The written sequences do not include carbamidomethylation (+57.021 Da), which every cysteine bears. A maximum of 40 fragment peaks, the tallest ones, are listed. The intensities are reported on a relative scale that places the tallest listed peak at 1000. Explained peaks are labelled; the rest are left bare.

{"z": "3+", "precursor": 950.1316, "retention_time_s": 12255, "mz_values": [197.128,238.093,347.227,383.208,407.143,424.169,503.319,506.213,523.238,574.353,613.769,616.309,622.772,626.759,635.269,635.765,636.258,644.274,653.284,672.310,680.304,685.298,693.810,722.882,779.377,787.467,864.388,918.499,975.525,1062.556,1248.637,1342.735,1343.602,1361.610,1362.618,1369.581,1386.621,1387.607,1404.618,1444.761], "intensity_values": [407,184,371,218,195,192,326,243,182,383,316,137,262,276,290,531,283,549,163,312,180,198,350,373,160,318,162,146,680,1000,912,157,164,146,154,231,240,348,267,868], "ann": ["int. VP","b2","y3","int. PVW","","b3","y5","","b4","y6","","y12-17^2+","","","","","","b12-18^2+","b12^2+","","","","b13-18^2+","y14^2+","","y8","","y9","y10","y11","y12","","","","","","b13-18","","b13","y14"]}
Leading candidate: [Carbamyl]-HGWVLGEHGDSSVPVWSGMNVAGVSLK
ID confidence: 0.99
Lower-ranked matches: none
Mods: carbamylation on the N-terminus
Intensity explained: 64%
Bond coverage: 13 of 26
From protein: L-lactate dehydrogenase A chain (LDHA, P00338)
Protein positions: 186-212
Taxon: Homo sapiens
Observed mass: 2847.373 Da
Stretches of unproven order: H1-G2, L5-S12, P14-V15, N20-V21, G23-V24, S25-K27

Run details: Organism: Homo sapiens. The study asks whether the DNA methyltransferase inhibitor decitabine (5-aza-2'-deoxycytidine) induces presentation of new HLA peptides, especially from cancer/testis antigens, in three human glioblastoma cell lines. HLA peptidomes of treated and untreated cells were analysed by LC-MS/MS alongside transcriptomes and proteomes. Recorded for this sample: material: glioblastoma cell line cells. The method of fragmentation was HCD.